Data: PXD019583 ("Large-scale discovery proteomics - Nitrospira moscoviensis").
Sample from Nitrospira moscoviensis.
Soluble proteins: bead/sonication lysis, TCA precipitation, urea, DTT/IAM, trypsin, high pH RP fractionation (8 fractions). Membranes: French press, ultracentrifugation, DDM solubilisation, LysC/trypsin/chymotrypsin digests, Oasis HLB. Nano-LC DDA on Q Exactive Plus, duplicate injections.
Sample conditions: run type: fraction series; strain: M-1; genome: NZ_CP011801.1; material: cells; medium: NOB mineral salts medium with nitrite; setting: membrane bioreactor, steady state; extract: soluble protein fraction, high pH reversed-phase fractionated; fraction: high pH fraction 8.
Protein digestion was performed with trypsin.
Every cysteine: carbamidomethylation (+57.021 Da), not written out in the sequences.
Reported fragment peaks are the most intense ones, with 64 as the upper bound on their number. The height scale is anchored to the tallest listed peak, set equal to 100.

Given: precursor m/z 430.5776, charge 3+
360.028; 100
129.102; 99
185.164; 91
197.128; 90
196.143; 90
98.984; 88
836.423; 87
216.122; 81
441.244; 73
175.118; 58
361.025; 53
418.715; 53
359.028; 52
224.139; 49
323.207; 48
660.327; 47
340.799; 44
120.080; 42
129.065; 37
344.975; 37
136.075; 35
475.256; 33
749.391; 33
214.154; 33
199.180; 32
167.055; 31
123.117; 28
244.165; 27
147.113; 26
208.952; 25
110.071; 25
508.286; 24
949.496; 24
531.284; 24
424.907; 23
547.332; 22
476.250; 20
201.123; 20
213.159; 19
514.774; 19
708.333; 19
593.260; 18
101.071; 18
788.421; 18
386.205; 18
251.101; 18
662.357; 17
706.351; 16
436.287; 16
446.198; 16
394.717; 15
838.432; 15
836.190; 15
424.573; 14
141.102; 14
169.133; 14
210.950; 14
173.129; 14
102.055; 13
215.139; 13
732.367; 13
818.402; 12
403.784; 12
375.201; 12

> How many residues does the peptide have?
11 amino acid residues.

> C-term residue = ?
Lysine [K].

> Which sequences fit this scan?
1. QIVLSSDRFPK [high, 99%]

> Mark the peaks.
147.113  y1
244.165  y2
547.332  y4
662.357  y5
749.391  y6
375.201  y6 2+
836.423  y7
418.715  y7 2+
475.256  y8 2+
129.102  y1-H2O
732.367  y6-NH3
224.139  b2-H2O
323.207  b3-H2O
436.287  b4-H2O
441.244  b8-H2O 2+
514.774  b9-H2O 2+
101.071  a1
214.154  a2
424.573  p-H2O 3+
446.198  internal SSDR
120.080  imm F